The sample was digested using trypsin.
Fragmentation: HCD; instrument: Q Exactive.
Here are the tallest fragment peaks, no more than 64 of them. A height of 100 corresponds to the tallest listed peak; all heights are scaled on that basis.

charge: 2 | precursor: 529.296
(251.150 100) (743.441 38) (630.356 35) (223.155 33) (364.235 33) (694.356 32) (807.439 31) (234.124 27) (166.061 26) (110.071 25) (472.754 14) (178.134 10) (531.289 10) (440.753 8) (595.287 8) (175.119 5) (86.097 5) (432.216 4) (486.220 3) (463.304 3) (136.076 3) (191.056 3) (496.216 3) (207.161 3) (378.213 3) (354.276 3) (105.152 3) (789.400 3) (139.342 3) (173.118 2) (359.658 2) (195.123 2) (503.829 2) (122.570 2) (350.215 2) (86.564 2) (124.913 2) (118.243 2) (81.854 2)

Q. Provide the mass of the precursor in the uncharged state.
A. 1056.577 Da, which is the difference m/z − 1.00728 multiplied by 2.

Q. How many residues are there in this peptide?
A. It has 9 residues.

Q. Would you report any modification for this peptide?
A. Yes, the peptide has oxidation on M6.

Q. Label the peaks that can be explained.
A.
m/z 251.150: b2
m/z 743.441: y7-CH4SO
m/z 630.356: y6-CH4SO
m/z 223.155: a2
m/z 364.235: b3
m/z 694.356: y6
m/z 807.439: y7
m/z 110.071: immonium H
m/z 472.754: y8^2+
m/z 531.289: y5-CH4SO
m/z 440.753: y8-CH4SO^2+
m/z 595.287: y5
m/z 175.119: y1
m/z 86.097: immonium L/I
m/z 463.304: b4
m/z 496.216: y4

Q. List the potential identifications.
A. {"LHIVVM(ox)SSR": "99%"}